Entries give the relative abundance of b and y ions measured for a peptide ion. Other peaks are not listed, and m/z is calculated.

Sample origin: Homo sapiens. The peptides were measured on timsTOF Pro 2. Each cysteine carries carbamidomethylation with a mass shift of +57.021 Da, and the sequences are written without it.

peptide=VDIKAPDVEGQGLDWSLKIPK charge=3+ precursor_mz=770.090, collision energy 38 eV
-----
	244.166   100 [y(2)]
	328.187   25 [b(3)]
	357.250   21 [y(3)]
	436.274   73 [y(7)++]
	456.282   45 [b(4)]
	484.258   22 [b(9)++]
	485.345   9 [y(4)]
	493.787   8 [y(8)++]
	512.769   45 [b(10)++]
	527.319   82 [b(5)]
	550.329   8 [y(9)++]
	576.798   22 [b(11)++]
	578.840   66 [y(10)++]
	598.429   20 [y(5)]
	605.309   41 [b(12)++]
	624.372   9 [b(6)]
	642.869   30 [y(11)++]
	671.380   38 [y(12)++]
	685.461   28 [y(6)]
	739.398   52 [b(7)]
	838.467   8 [b(8)]
	842.949   34 [y(15)++]
	871.540   38 [y(7)]
	891.475   47 [y(16)++]
	912.462   18 [b(17)++]
	926.994   88 [y(17)++]
	967.509   36 [b(9)]
	986.567   20 [y(8)]
	991.041   22 [y(18)++]
	1024.531   18 [b(10)]
	1033.052   17 [b(19)++]
	1047.583   21 [y(19)++]
	1099.651   46 [y(9)]
	1152.589   43 [b(11)]
	1156.672   31 [y(10)]
	1209.611   8 [b(12)]
	1322.695   21 [b(13)]
	1341.753   17 [y(12)]
	1437.722   36 [b(14)]
	1470.795   42 [y(13)]
-----

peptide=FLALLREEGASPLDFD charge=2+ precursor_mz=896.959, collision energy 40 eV
-----
	261.160   28 [b(2)]
	281.113   26 [y(2)]
	332.197   30 [b(3)]
	396.140   20 [y(3)]
	445.281   19 [b(4)]
	509.224   15 [y(4)]
	558.365   12 [b(5)]
	606.277   61 [y(5)]
	693.309   36 [y(6)]
	714.466   5 [b(6)]
	764.346   4 [y(7)]
	821.368   4 [y(8)]
	843.509   5 [b(7)]
	972.551   22 [b(8)]
	1029.573   12 [b(9)]
	1079.453   9 [y(10)]
	1100.610   26 [b(10)]
	1187.642   100 [b(11)]
	1235.554   20 [y(11)]
	1348.638   5 [y(12)]
	1397.779   21 [b(13)]
	1461.722   14 [y(13)]
	1512.806   19 [b(14)]
	1532.759   5 [y(14)]
-----

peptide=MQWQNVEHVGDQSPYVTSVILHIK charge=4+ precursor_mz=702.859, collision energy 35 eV
-----
	260.106   72 [b(2)]
	397.256   23 [y(3)]
	405.266   23 [y(7)++]
	446.186   51 [b(3)]
	505.324   44 [y(9)++]
	510.340   12 [y(4)]
	586.856   22 [y(10)++]
	623.424   55 [y(5)]
	635.382   60 [y(11)++]
	662.791   36 [b(11)++]
	722.492   43 [y(6)]
	726.820   70 [b(12)++]
	770.336   19 [b(13)++]
	787.356   21 [b(6)]
	809.524   9 [y(7)]
	818.862   21 [b(14)++]
	900.394   59 [b(15)++]
	910.572   100 [y(8)]
	1009.640   50 [y(9)]
	1172.704   10 [y(10)]
	1269.757   9 [y(11)]
-----

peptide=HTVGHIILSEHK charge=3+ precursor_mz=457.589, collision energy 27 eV
-----
	266.635   41 [b(5)++]
	284.172   100 [y(2)]
	323.177   37 [b(6)++]
	338.182   22 [b(3)]
	379.719   36 [b(7)++]
	395.204   47 [b(4)]
	413.214   20 [y(3)]
	436.261   46 [b(8)++]
	500.246   67 [y(4)]
	532.263   48 [b(5)]
	613.330   31 [y(5)]
	617.351   7 [y(11)++]
	645.347   37 [b(6)]
	726.414   30 [y(6)]
	839.499   7 [y(7)]
-----

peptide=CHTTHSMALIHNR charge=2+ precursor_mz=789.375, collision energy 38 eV
-----
	298.097   92 [b(2)]
	399.145   66 [b(3)]
	426.221   100 [y(3)]
	500.192   61 [b(4)]
	539.305   41 [y(4)]
	637.251   33 [b(5)]
	652.389   16 [y(5)]
	723.426   16 [y(6)]
	941.499   44 [y(8)]
	1078.557   20 [y(9)]
	1179.605   73 [y(10)]
	1280.653   17 [y(11)]
	1403.631   16 [b(12)]
-----

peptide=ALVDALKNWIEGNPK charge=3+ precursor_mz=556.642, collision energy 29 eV
-----
	244.166   29 [y(2)]
	284.197   40 [b(3)]
	356.224   100 [b(7)++]
	399.224   23 [b(4)]
	543.291   34 [y(9)++]
	544.273   23 [y(5)]
	599.833   11 [y(10)++]
	627.348   83 [b(11)++]
	657.357   14 [y(6)]
	692.865   33 [y(12)++]
	742.399   51 [y(13)++]
	843.436   43 [y(7)]
	957.479   11 [y(8)]
	1085.574   36 [y(9)]
-----

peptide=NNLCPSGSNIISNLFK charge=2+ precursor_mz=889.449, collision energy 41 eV
-----
	229.093   28 [b(2)]
	294.181   17 [y(2)]
	342.177   100 [b(3)]
	407.265   12 [y(3)]
	502.208   42 [b(4)]
	521.308   13 [y(4)]
	608.340   27 [y(5)]
	686.293   6 [b(6)]
	721.424   12 [y(6)]
	743.314   7 [b(7)]
	834.508   17 [y(7)]
	948.551   8 [y(8)]
	1035.583   11 [y(9)]
	1057.473   8 [b(10)]
	1092.605   12 [y(10)]
	1179.637   14 [y(11)]
	1276.690   63 [y(12)]
	1436.720   18 [y(13)]
	1549.804   3 [y(14)]
-----

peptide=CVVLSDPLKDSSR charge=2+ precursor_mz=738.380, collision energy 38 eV
-----
	260.106   45 [b(2)]
	359.175   24 [b(3)]
	464.210   40 [y(4)]
	472.259   100 [b(4)]
	674.318   86 [b(6)]
	802.442   38 [y(7)]
	1004.501   69 [y(9)]
	1117.585   69 [y(10)]
	1127.577   19 [b(10)]
	1216.653   78 [y(11)]
-----

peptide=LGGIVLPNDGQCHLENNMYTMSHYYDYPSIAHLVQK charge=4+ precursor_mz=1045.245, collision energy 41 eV
-----
	341.218   87 [b(4)]
	374.240   91 [y(3)]
	440.287   100 [b(5)]
	553.371   78 [b(6)]
	578.330   53 [y(10)++]
	992.589   40 [y(9)]
	1064.573   20 [b(11)]
	1155.652   82 [y(10)]
	1179.537   44 [b(21)++]
	1288.091   78 [y(21)++]
	1291.583   91 [b(23)++]
	1596.806   95 [y(13)]
-----

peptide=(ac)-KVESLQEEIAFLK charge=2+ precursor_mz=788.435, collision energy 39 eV
-----
	260.197   14 [y(2)]
	270.181   100 [b(2)]
	407.265   89 [y(3)]
	478.302   14 [y(4)]
	591.386   57 [y(5)]
	599.340   65 [b(5)]
	720.429   43 [y(6)]
	727.398   15 [b(6)]
	849.472   14 [y(7)]
	977.530   52 [y(8)]
	1090.614   41 [y(9)]
	1169.605   30 [b(10)]
	1177.646   75 [y(10)]
	1306.689   34 [y(11)]
	1316.673   54 [b(11)]
-----

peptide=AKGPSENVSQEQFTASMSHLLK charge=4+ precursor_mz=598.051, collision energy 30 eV
-----
	408.226   34 [y(7)++]
	435.719   100 [b(9)++]
	443.744   40 [y(8)++]
	494.268   56 [y(9)++]
	510.340   26 [y(4)]
	564.270   71 [b(11)++]
	567.802   63 [y(10)++]
	597.372   36 [y(5)]
	684.331   69 [b(7)]
	728.412   32 [y(6)]
	783.400   25 [b(8)]
	815.444   13 [y(7)]
	886.482   61 [y(8)]
	987.529   23 [y(9)]
	998.490   23 [b(10)]
	1134.598   20 [y(10)]
	1262.656   21 [y(11)]
-----